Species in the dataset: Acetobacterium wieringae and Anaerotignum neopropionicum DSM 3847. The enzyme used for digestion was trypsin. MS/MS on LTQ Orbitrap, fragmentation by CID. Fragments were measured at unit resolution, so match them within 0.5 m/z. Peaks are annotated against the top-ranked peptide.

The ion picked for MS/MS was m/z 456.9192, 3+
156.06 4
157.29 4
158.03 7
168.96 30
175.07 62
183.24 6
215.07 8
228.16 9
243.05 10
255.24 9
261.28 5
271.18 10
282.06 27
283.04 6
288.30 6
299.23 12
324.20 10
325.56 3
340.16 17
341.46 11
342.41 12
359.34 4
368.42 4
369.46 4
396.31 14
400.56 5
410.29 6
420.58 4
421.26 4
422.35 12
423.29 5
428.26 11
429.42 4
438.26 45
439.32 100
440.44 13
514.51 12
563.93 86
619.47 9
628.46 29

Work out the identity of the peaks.
422.35: y3 +FKK
400.56: y6^2+ +YDV
514.51: y8^2+ +ID
563.93: y9^2+ +V
628.46: y10^2+ +E
243.05: b2 +IE
342.41: b3 +V
324.20: b3-18
215.07: a2
619.47: y10-18^2+ or y5-17

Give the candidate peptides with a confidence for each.
IEVIDYDVFKK (99%)